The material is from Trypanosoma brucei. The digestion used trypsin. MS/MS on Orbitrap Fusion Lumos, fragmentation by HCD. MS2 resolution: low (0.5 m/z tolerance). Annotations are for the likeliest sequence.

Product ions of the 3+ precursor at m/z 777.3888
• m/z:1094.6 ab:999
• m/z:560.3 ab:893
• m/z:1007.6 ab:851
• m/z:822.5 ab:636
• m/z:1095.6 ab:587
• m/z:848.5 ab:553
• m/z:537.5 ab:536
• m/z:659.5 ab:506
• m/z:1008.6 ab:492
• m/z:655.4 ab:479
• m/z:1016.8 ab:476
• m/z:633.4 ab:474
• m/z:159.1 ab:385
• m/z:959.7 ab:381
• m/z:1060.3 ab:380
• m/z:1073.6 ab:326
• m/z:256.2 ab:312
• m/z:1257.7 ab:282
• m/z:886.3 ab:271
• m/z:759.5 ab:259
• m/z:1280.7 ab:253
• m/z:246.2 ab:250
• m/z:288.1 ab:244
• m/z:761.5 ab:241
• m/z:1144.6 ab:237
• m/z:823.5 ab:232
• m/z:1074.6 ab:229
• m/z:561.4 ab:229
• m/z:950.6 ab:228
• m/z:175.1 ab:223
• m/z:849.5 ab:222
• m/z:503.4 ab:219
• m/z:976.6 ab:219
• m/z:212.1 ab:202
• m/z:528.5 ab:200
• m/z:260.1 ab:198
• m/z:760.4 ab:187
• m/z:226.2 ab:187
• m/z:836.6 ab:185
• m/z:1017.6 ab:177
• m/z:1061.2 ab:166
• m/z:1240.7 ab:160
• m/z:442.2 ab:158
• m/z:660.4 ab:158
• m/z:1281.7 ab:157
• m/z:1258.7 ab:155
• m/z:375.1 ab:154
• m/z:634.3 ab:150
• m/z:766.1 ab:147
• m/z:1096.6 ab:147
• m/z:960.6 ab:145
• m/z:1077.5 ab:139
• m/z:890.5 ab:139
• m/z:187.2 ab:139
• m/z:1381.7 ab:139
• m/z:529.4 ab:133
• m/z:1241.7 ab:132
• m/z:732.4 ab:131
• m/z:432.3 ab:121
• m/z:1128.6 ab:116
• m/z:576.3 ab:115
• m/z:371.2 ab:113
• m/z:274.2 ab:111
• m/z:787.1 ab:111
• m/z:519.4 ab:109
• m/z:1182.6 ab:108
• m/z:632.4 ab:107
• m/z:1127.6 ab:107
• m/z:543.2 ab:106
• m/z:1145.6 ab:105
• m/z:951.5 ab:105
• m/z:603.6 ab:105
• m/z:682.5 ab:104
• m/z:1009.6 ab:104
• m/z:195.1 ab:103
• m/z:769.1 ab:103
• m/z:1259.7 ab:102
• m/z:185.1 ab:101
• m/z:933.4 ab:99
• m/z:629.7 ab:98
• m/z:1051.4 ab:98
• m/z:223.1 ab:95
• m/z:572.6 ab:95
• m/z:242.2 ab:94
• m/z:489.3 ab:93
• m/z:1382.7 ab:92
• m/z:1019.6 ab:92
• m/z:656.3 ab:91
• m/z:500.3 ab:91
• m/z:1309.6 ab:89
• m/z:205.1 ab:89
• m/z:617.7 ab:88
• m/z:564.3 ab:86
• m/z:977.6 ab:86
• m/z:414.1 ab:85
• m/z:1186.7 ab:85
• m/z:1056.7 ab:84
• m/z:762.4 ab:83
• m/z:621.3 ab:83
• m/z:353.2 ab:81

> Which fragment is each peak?
y1 +R: 175.1
y4 +SVQ: 489.3
y5 +S: 576.3
y6 +G: 633.4
y7 +Q: 761.5
y8 +S: 848.5
y9 +Q: 976.6
y10 +P: 1073.6
y10²⁺: 537.5
y11 +L: 1186.7
y14²⁺ +RDD: 787.1
y15²⁺ +V: 836.6
y16²⁺ +V: 886.3
y17²⁺ +F: 959.7
y18²⁺ +N: 1016.8
y19²⁺ +S: 1060.3
b2 +NP: 212.1
b5 +SNF: 560.3
b6 +V: 659.5
b10: 1144.6
b11 +L: 1257.7
y18-H2O²⁺: 1007.6
b2-NH3: 195.1
b5+i: 561.4
y6+i: 634.3
b6+i: 660.4
y7+i: 762.4
y9+i: 977.6
y10+i: 1074.6
b10+i: 1145.6
b11+i: 1258.7

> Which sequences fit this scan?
{"NPSNFVVRDDLPQSQGSSVQR": "99%"}

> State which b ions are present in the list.
b2, b5, b6, b10 and b11.

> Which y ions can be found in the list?
y1, y4, y5, y6, y7, y8, y9, y10, y11, y14, y15, y16, y17, y18 and y19.

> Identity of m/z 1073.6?
The ion y10 gives the peak at m/z 1073.6; it corresponds to the last 10 residues (PQSQGSSVQR), charge 1+.